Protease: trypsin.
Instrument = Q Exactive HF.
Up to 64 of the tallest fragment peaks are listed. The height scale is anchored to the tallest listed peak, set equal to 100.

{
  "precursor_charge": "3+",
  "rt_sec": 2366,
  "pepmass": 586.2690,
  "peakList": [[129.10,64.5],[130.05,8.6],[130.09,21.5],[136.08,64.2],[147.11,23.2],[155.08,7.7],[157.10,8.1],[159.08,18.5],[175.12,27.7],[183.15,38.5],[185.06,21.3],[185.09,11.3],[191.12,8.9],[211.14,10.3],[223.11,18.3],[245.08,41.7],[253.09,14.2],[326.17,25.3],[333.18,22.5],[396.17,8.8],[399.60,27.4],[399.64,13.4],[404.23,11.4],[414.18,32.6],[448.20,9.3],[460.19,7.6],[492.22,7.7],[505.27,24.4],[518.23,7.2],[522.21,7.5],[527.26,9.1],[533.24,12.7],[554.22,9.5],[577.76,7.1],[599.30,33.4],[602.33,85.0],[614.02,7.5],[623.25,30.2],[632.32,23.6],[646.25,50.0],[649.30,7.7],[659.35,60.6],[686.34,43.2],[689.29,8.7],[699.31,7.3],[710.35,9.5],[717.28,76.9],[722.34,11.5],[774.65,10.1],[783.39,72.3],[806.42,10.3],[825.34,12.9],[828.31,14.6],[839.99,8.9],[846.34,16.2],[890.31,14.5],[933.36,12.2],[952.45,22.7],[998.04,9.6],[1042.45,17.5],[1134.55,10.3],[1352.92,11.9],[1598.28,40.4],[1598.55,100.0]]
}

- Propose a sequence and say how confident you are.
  {"TPM[+15.9949]NYPSGSFGPTTAGR": "99%"}

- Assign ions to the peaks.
  imm Y 136.08
y1 175.12
y4 404.23
b4 460.19
y5 505.27
internal PM[+15.9949]NY 522.21
internal PSGSFG 533.24
y6 602.33
b5 623.25
y7 659.35
b8-H2O 846.34
y12 1134.55
Probably mixed in: EFHLGDSGEPSSTYTK (3+, m/z 585.60): y1 147.11, b3 414.18, b4 527.26, y5 599.30, y6 686.34, y7 783.39